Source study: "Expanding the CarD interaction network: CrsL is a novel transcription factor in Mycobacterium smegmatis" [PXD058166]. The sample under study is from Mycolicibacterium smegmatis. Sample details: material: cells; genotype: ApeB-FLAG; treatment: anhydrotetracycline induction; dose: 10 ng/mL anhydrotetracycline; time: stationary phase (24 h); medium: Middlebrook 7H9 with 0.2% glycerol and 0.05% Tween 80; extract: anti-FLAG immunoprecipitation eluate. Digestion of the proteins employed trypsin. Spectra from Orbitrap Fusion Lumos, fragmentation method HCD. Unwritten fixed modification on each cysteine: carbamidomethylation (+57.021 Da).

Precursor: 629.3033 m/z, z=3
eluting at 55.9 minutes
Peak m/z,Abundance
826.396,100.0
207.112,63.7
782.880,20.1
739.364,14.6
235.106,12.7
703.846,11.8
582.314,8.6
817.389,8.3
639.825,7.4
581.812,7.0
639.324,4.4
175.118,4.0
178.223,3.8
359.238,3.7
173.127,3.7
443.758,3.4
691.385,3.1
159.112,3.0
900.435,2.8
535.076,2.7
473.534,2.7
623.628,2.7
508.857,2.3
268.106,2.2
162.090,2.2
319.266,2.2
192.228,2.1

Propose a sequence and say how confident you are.
1. SFSSAEDFEREIEALR (very high)

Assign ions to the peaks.
175.118: y1+; 207.112: a2+; 235.106: b2+; 359.238: y3+; 443.758: y7++; 581.812: y9++; 582.314: y9++ isotope; 623.628: precursor-NH3+++; 639.324: y10++; 703.846: y11++; 739.364: y12++; 782.880: y13++; 817.389: y14-H2O++; 826.396: y14++

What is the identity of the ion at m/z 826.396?
m/z 826.396 is identified as y14++, representing the last 14 residues (SSAEDFEREIEALR), charge 2+.

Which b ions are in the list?
b2.

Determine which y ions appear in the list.
y1, y3, y7, y9, y10, y11, y12, y13 and y14.

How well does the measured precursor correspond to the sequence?
A theoretical m/z of 629.3024 puts the error at +1.4 ppm.